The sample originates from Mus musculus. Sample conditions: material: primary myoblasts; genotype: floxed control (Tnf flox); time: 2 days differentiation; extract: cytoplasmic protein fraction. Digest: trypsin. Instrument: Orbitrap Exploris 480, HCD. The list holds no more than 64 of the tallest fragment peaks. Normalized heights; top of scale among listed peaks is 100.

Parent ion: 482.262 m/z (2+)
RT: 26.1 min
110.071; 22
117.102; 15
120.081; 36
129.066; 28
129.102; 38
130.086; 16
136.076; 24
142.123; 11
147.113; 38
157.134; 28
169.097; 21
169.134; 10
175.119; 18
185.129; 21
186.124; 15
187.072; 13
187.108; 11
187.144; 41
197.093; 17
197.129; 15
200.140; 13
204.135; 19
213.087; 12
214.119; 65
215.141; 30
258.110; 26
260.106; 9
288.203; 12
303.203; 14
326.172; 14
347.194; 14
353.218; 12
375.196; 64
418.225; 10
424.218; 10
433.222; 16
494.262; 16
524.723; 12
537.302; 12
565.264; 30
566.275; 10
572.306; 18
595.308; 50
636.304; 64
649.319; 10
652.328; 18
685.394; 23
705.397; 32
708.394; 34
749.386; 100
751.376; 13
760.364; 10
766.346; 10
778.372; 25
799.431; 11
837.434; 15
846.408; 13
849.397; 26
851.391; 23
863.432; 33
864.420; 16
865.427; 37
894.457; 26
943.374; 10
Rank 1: LTPDLYNK
Confidence: near certain
Not ruled out: none in contention
Share of listed intensity explained: 28%; Bond coverage: 5 of 7; Measured neutral mass: 962.509 Da
What each peak is:
129.102 → y(1)-H2O
130.086 → y(1)-NH3
136.076 → immonium Y
147.113 → y(1)
187.144 → a(2)
197.129 → b(2)-H2O
215.141 → b(2)
326.172 → int PDL
375.196 → y(6)²⁺
424.218 → y(3)
537.302 → y(4)
652.328 → y(5)
749.386 → y(6)